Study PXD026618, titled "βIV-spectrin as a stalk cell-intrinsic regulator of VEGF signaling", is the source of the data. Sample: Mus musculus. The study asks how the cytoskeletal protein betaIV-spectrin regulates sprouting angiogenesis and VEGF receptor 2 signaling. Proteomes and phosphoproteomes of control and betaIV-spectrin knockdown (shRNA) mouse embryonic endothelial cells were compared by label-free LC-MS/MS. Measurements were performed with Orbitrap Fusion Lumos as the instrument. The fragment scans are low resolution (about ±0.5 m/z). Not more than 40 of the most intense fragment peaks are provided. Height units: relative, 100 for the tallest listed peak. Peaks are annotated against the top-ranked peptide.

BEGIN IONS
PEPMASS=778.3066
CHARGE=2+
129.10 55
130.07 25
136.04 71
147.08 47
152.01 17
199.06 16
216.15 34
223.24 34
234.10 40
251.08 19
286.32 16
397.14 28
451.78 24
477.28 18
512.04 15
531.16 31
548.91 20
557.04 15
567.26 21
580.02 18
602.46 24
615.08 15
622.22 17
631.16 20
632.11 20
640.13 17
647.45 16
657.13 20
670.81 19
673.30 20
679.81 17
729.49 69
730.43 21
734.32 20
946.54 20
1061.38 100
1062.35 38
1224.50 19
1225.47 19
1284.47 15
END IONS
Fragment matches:
mz,ion
129.10,y1-H2O
136.04,immonium Y
147.08,y1
199.06,b2-NH3
216.15,b2
234.10,y2
397.14,y3
531.16,b9-H3PO4++
670.81,y10++
729.49,precursor-H3PO4++
1061.38,b9-H3PO4
1062.35,b9-H3PO4 isotope
1224.50,b10-H3PO4
First choice: SQNREDS[Phospho]FDYSK (prob. 95%)
Mods: phosphorylation on S7; Theoretical neutral mass: 1554.5988 Da; Explained intensity: 52%; Cleavages seen: 4 of 11; Protein match: Tight junction protein 2 (Tjp2, Q9Z0U1); Position in protein: 982-993; Taxon: Mus musculus; Measured neutral mass: 1554.599 Da; Residues the ladder does not order: S1-Q2, N3-D9